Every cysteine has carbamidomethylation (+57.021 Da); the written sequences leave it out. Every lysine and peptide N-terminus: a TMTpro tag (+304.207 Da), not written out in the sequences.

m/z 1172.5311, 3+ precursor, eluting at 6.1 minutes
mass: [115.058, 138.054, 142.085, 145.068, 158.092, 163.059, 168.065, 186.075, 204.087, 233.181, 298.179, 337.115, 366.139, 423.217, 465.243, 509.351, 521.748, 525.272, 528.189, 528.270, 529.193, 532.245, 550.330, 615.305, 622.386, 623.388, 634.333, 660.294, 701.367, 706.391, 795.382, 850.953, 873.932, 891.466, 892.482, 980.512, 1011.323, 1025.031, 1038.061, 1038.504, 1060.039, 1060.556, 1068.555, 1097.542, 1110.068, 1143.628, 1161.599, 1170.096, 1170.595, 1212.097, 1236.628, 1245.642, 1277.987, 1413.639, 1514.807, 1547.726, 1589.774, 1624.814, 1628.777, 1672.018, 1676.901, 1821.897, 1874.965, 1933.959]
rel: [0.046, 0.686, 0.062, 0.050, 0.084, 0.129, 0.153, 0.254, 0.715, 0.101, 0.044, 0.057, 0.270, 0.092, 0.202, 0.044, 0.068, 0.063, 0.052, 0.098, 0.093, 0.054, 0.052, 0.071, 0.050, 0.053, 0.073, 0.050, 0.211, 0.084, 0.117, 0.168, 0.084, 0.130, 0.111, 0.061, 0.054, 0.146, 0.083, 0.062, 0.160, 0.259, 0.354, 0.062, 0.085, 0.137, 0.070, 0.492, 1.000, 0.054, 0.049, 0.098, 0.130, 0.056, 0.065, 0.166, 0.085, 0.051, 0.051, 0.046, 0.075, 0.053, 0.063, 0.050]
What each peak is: 622.39 = y3, 1245.64 = y8, 465.24 = b1, 706.39 = b3, 891.47 = b5, 1628.78 = b11, 1236.63 = b8-H2O, 550.33 = a2, 138.05 = HexNAc fragment oxonium, 168.07 = HexNAc-2H2O oxonium, 186.08 = HexNAc-H2O oxonium, 204.09 = HexNAc oxonium, 366.14 = HexHexNAc oxonium, 528.19 = Hex2HexNAc oxonium, 1068.56 = Y0^2, 1170.10 = Y1^2, 529.19 = Hex2HexNAc oxonium+i, 623.39 = y3+i, 1170.60 = Y1^2+i
Peptide call: CIQAN[+1378.4757]YSLMENGK via the M+1 peak (90%)
Mods: an N-glycan of composition HexNAc2Hex6 on N5 | Chemical formula: C131[13C]14H238N22[15N]4O68S2 | Backbone bonds with an ion: 5 of 12 | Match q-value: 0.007 | Precursor neutral mass: 3514.571 Da (M+1 peak) | Order taken from the database: I2-Q3, A4-N5, Y6-E10, G12-K13

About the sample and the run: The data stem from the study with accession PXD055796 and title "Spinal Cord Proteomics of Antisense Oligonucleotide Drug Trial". The specimen is from Homo sapiens. Sample conditions: run type: fraction series; material: spinal cord tissue; extract: high-pH reversed-phase peptide fraction; fraction: 86. Digestion was done with trypsin. Instrument: Orbitrap Astral; fragmentation: HCD.